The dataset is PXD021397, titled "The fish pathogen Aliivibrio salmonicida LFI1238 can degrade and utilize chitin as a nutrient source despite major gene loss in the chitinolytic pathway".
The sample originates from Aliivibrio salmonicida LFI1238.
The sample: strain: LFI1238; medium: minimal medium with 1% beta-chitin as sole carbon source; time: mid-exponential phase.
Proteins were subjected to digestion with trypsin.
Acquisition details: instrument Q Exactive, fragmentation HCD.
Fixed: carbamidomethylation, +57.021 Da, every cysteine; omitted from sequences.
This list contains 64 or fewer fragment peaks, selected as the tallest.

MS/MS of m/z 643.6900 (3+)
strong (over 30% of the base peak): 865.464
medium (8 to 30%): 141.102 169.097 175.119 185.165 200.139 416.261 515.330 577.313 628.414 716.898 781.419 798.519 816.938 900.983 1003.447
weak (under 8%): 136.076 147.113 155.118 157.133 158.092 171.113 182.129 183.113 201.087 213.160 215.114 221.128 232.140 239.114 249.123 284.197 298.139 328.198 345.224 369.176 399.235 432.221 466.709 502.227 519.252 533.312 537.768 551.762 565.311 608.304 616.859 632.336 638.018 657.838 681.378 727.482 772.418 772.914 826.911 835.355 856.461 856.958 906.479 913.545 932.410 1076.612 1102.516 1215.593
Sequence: KAPAEAERYDAVLVAIGR [0.99]
Chemical formula: C85H141N25O26
Share of listed intensity explained: 80%
Cleavages seen: 17 of 17
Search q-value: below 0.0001
Source protein: Dihydrolipoyl dehydrogenase (lpdA, B6ELF5)
Residues: 256-273
Species: Aliivibrio salmonicida
Order not shown by the fragments: none
Explained peaks: 136.076 imm. Y; 141.102 internal AP-CO; 158.092 y1-NH3; 169.097 internal AP; 171.113 internal AV; 175.119 y1; 182.129 b2-H2O; 183.113 b2-NH3; 185.165 internal VL-CO; 200.139 b2; 201.087 internal AE; 213.160 internal VL; 215.114 y2-NH3; 232.140 y2; 284.197 internal AVL; 298.139 internal PAE; 328.198 y3-NH3; 345.224 y3; 369.176 internal APAE; 399.235 y4-NH3; 416.261 y4; 515.330 y5; 577.313 y16^3+; 616.859 y11^2+; 628.414 y6; 638.018 precursor-NH3^3+; 681.378 y12^2+; 716.898 y13^2+; 727.482 y7; 772.418 y14-H2O^2+; 772.914 y14-H2O^2+ iso1; 781.419 y14^2+; 798.519 y8; 816.938 y15^2+; 856.461 y16-H2O^2+; 856.958 y16-NH3^2+; 865.464 y16^2+; 900.983 y17^2+; 913.545 y9; 1076.612 y10